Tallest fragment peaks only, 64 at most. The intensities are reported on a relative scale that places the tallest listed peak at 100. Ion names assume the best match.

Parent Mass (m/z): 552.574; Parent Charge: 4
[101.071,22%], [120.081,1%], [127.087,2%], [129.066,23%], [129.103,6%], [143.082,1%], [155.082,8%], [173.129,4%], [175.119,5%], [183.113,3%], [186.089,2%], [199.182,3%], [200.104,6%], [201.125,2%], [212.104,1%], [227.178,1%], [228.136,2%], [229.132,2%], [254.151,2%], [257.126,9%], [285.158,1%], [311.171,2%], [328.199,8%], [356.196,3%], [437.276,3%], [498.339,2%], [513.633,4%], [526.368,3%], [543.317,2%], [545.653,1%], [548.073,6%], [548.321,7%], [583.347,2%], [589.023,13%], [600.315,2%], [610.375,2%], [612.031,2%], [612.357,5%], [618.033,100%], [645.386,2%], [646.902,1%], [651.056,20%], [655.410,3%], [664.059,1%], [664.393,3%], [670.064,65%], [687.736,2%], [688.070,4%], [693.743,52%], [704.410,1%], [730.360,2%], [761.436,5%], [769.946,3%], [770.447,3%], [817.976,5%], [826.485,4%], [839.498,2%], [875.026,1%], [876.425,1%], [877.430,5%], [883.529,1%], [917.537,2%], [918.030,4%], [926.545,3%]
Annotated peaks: y(1)+ +R (175.119) | y(4)+ +PLI (498.339) | y(8)++ (526.368) | y(10)++ +EE (655.410) | y(10)+++ (437.276) | y(12)++ +ND (769.946) | y(12)+++ (513.633) | y(13)++ +L (826.485) | y(14)+++ +L (589.023) | y(15)++ +S (926.545) | y(15)+++ (618.033) | y(16)+++ +V (651.056) | y(17)+++ +G (670.064) | y(18)+++ +A (693.743) | b(2)+ +GA (129.066) | b(3)+ +A (200.104) | b(4)+ +G (257.126) | b(5)+ +V (356.196) | y(10)-NH3++ (646.902) | y(11)-NH3++ (704.410) | y(12)-NH3++ (761.436) | y(13)-NH3++ (817.976) | y(15)-H2O++ (917.537) | y(15)-NH3++ (918.030) | a(2)+ (101.071) | a(4)+ (229.132) | a(5)+ (328.199) | prec-H2O++++ (548.073) | prec-NH3++++ (548.321) | int. AA (143.082) | int. SL-CO (173.129) | int. SL-H2O (183.113) | int. LL-CO (199.182) | int. SL (201.125) | int. LL (227.178) | int. LN (228.136) | y(12)++ isotope (770.447)
First choice: GAAGVSLLNDEERLKRPLIR - 0.99
Modifications: none | Intensity explained: 86% | Protein: Thiosulfate reductase / polysulfide reductase chain A (SAMN02745219_00144, A0A1M6AHT1) | Observed mass: 2206.267 Da

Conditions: Organism(s): Desulfofundulus sp. TPOSR. Recorded for this sample: strain: TPOSR (DSM 110707); genome: GCF_011393055.1; material: cells; treatment: lactate (20 mM) as electron donor; time: mid-exponential phase. Proteins were digested with trypsin. Instrument: Orbitrap Exploris 480 (fragmentation by HCD).